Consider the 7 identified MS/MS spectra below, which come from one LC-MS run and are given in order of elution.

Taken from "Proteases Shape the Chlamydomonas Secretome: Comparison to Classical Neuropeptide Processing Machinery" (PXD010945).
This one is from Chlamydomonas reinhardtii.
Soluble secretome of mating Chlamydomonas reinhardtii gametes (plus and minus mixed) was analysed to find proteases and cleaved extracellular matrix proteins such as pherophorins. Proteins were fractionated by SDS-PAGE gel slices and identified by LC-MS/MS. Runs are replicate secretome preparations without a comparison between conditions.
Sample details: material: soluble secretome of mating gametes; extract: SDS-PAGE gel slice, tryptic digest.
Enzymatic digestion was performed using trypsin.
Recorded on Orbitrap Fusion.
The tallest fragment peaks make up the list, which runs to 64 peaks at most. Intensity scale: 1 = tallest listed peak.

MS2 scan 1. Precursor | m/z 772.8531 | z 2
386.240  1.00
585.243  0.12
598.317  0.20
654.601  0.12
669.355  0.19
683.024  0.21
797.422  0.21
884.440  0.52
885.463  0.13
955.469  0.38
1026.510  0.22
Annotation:
386.240,y4
598.317,y6
669.355,y7
797.422,y9
884.440,y10
955.469,y11
1026.510,y12
Sequence: NAM[Oxidation]DAAASGAAPDPAAK
Confidence in the match: 90%
Other contenders: none
Modified residues: oxidation on M3; Protein match: Uncharacterized protein (CHLRE_09g395621v5, A8J0D6); Position in protein: 142-158; Species: Chlamydomonas reinhardtii

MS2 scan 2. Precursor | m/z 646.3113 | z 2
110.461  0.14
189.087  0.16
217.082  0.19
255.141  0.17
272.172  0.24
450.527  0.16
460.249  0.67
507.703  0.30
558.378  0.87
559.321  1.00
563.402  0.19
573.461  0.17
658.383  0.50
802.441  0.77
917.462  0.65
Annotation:
272.172,y2
460.249,y4
559.321,y5
658.383,y6
802.441,y8
917.462,y9
255.141,y2-NH3
189.087,int(TS)
217.082,int(SE)
Sequence: GTSEDGSVVSTPR
Confidence in the match: 99%
Other contenders: none
Modified residues: none; Protein match: glycerophosphodiester phosphodiesterase (CHLRE_03g203600v5, A0A2K3DZ66); Position in protein: 142-154; Species: Chlamydomonas reinhardtii

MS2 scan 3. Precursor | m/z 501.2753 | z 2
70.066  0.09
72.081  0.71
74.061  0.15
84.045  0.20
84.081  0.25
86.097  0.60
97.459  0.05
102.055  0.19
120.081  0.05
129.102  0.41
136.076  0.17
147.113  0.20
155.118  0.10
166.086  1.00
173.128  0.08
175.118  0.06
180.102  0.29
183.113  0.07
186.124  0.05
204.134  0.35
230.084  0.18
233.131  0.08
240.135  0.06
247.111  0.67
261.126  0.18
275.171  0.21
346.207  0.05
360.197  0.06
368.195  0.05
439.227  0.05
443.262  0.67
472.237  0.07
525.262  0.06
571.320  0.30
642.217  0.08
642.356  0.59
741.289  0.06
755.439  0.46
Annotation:
147.113,y1
204.134,y2
275.171,y3
346.207,y4
443.262,y5
571.320,y7
642.356,y8
755.439,y9
247.111,b2
360.197,b3
129.102,y1-H2O
186.124,y2-H2O
183.113,b2-CH4SO
233.131,int(M[Oxidation]I-CO)
240.135,int(APA)
261.126,int(M[Oxidation]I)
70.066,imm(P)
72.081,imm(V)
84.081,imm(K-NH3)
86.097,imm(L/I)
Sequence: VM[Oxidation]IAGAPAAGK
Confidence in the match: 99%
Other contenders: none
Modified residues: oxidation on M2; Protein match: adenylate kinase (CHLRE_12g494850v5, A8JDN2); Position in protein: 37-47; Species: Chlamydomonas reinhardtii

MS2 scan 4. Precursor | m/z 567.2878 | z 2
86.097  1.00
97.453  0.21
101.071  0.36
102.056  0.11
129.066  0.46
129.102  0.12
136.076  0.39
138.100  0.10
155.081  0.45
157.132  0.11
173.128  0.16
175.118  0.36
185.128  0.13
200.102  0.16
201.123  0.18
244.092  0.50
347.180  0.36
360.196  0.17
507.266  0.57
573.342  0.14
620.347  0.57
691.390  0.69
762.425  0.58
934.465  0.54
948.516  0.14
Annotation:
175.118,y1
360.196,y3
507.266,y4
620.347,y5
691.390,y6
762.425,y7
934.465,y9
129.066,b2
200.102,b3
101.071,a2
157.132,int(AL-CO)
185.128,int(AL)
244.092,int(AGD)
86.097,imm(L/I)
Sequence: GAAGDAALFANR
Confidence in the match: 99%
Other contenders: none
Modified residues: none; Protein match: RNA-polymerase II-associated protein 3-like C-terminal domain-containing protein (CHLRE_12g556100v5, A0A2K3D5T6); Position in protein: 265-276; Species: Chlamydomonas reinhardtii

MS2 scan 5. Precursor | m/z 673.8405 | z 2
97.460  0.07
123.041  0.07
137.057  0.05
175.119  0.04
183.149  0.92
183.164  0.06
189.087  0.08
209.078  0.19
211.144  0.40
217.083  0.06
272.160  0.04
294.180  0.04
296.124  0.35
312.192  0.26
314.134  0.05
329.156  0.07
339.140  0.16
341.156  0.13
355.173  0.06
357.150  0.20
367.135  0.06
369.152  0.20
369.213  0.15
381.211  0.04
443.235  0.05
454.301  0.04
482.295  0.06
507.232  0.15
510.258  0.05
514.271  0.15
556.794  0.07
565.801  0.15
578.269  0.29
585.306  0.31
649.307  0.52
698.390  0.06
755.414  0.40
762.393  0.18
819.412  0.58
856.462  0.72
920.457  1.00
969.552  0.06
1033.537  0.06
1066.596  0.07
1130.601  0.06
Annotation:
175.119,y1
507.232,y4
578.269,y5
649.307,y6
762.393,y7
819.412,y8
920.457,y9
1033.537,y10
1130.601,y11
565.801,y11++
217.083,b2
314.134,b3
443.235,y4-CH4SO
514.271,y5-CH4SO
585.306,y6-CH4SO
698.390,y7-CH4SO
755.414,y8-CH4SO
856.462,y9-CH4SO
1066.596,y11-CH4SO
556.794,y11-H2O++
296.124,b3-H2O
510.258,b5-H2O
189.087,a2
183.149,int(PI-CO)
211.144,int(PI)
272.160,int(ITG)
294.180,int(TPI-H2O)
312.192,int(TPI)
369.213,int(PITG)
482.295,int(PITGL)
Sequence: DTPITGLAAAM[Oxidation]NR
Confidence in the match: 99%
Other contenders: none
Modified residues: oxidation on M11; Protein match: Uncharacterized protein (CHLRE_17g712300v5, A0A2K3CPR2); Position in protein: 478-490; Species: Chlamydomonas reinhardtii

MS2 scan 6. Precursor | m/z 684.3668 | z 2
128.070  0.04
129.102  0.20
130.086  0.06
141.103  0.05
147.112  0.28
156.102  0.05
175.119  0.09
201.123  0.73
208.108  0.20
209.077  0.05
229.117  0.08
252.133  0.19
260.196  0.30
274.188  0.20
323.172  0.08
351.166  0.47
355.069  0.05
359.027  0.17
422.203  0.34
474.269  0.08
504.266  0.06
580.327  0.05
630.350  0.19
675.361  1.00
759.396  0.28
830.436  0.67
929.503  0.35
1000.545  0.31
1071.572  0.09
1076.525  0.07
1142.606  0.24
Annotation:
175.119,y1
274.188,y2
474.269,y4
630.350,y6
759.396,y7
830.436,y8
929.503,y9
1000.545,y10
1071.572,y11
1142.606,y12
208.108,b2-H2O
351.166,b4-NH3
422.203,b5-NH3
1076.525,b12-H2O
675.361,p-H2O++
201.123,int(EV-CO)
229.117,int(EV)
Sequence: QPAAAVAEGVAEVR
Confidence in the match: 99%
Other contenders: none
Modified residues: none; Protein match: Uncharacterized protein (CHLRE_17g700250v5, A0A2K3CNV8); Position in protein: 910-923; Species: Chlamydomonas reinhardtii

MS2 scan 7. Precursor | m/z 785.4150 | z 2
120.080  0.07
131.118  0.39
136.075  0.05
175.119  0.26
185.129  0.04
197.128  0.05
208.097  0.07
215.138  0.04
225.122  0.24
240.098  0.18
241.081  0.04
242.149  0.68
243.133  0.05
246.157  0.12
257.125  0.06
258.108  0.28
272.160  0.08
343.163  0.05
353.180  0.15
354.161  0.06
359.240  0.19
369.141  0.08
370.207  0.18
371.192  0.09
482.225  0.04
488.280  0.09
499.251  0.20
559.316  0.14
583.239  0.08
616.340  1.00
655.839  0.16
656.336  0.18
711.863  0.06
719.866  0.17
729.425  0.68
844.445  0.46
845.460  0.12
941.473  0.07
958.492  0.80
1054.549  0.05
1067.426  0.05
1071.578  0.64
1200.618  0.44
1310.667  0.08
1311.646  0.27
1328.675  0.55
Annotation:
175.119,y1
246.157,y2
359.240,y3
488.280,y4
559.316,y5
616.340,y6
729.425,y7
844.445,y8
958.492,y9
1071.578,y10
1200.618,y11
1328.675,y12
242.149,b2
370.207,b3
499.251,b4
941.473,y9-NH3
1054.549,y10-NH3
1310.667,y12-H2O
1311.646,y12-NH3
655.839,y12-H2O++
656.336,y12-NH3++
719.866,y13-H2O++
225.122,b2-NH3
353.180,b3-NH3
482.225,b4-NH3
185.129,int(IA)
215.138,int(EL-CO)
240.098,int(QE-H2O)
243.133,int(EL)
257.125,int(QQ)
258.108,int(QE)
343.163,int(LND)
371.192,int(QEL)
Sequence: LQQELNDIGAEIAR
Confidence in the match: 99%
Other contenders: none
Modified residues: none; Protein match: HNH nuclease domain-containing protein (CHLRE_02g111300v5, A8I392); Position in protein: 28-41; Species: Chlamydomonas reinhardtii